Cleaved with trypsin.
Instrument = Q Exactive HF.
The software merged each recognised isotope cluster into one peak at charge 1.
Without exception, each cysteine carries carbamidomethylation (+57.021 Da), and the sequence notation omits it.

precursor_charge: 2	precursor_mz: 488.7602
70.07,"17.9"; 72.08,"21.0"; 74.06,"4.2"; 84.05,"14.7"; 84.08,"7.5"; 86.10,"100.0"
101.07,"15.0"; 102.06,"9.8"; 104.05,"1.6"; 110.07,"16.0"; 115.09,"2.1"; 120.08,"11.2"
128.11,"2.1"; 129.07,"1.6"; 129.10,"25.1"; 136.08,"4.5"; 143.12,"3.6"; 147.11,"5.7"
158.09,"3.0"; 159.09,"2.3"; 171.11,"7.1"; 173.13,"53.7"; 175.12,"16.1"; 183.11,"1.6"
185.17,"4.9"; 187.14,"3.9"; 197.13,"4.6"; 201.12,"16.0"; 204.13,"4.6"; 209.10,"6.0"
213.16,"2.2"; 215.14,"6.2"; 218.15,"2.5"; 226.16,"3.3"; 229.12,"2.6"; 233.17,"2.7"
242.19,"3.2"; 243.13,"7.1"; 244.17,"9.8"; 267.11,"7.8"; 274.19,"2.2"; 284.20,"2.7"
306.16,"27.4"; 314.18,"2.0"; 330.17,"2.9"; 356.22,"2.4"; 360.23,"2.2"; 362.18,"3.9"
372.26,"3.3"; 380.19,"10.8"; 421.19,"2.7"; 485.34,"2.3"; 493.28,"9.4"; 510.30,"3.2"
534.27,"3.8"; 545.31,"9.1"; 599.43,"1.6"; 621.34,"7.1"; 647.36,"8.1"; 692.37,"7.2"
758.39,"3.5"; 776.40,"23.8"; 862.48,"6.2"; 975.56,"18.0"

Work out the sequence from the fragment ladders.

At charge 2+, a precursor m/z of 488.7602 gives a neutral mass of 975.506 Da.

y series, C-terminal end first, starting from the mass of water plus a proton (19.018):
y1 175.12: +156.10 = R
y2 306.16: +131.04 = M
y3 421.19: +115.03 = D
y4 534.27: +113.08 = L/I
y5 647.36: +113.09 = L/I
y6 776.40: +129.04 = E
What remains between the final y ion and the whole peptide (MH+)? 200.11 = possibly L/I + S, or T + V

From a start of one proton (1.007), the b ions read from the N-terminal end:
b2 201.12: +200.11 = possibly L/I + S, or T + V
b3 330.17: +129.05 = E

That gives [200.11]ELLDMR; these steps do not settle the rest. I and L are not distinguished.

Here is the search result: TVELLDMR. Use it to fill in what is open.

Gap 200.11 -> TV (200.116)
Total: 975.506 Da calculated, 975.506 Da from the precursor.

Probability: 0.99
Assigned peaks:
  175.12 y1
  306.16 y2
  421.19 y3
  534.27 y4
  647.36 y5
  776.40 y6
  201.12 b2
  330.17 b3
  158.09 y1-NH3
  758.39 y6-H2O
  380.19 y6-NH3^2+
  183.11 b2-H2O
  74.06 a1
  173.13 a2
  215.14 internal EL-CO
  229.12 internal VE
  243.13 internal EL
  356.22 internal ELL
  72.08 immonium V
  84.05 immonium E-H2O
  86.10 immonium L/I
  102.06 immonium E
  104.05 immonium M